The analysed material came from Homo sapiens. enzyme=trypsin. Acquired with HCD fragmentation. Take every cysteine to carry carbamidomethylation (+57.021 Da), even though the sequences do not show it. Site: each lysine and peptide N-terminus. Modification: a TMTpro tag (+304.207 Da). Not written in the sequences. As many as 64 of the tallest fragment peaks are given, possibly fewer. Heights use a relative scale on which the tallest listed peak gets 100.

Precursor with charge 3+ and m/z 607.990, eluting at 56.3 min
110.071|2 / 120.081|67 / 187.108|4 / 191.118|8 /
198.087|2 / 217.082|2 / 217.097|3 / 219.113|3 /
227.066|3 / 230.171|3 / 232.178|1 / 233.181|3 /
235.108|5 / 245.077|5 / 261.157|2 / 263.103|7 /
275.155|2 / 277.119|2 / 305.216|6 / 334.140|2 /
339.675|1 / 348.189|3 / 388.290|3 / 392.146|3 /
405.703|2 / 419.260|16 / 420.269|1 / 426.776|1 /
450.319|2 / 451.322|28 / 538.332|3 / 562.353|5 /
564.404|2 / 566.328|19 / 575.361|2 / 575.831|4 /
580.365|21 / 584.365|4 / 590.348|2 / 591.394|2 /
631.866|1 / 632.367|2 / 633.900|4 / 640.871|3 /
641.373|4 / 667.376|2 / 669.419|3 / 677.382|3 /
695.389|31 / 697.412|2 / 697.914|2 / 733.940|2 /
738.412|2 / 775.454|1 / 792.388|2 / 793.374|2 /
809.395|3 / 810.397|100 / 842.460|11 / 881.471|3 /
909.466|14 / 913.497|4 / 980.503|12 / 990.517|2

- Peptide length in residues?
  Length: 10 residues.

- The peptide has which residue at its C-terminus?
  Lysine (K)

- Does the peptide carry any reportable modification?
  No reportable modification.

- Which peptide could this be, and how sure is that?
  NFEDVAFDEK
Certainty: high

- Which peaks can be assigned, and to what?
  y(1) 451.322, y(2) 580.365, y(3) 695.389, y(4) 842.460, y(5) 913.497, b(1) 419.260, b(2) 566.328, b(4) 810.397, b(5) 909.466, b(6) 980.503, y(2)-18 562.353, y(3)-18 677.382, b(4)-18 792.388, b(4)-17 793.374, a(2) 538.332, a(3) 667.376, a(5) 881.471, internal AF-28 191.118, internal ED-28 217.082, internal AF 219.113, internal ED-18 227.066, internal FD-28 235.108, internal ED 245.077, internal FD 263.103, internal FE 277.119, internal AFD 334.140, internal FED 392.146, immonium F 120.081, tag ion 305.216

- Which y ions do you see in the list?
  y1, y2, y3, y4 and y5.

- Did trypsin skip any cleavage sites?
  Zero missed sites.

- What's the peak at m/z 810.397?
  It is b(4) at m/z 810.397: the first 4 residues (NFED), charge 1+.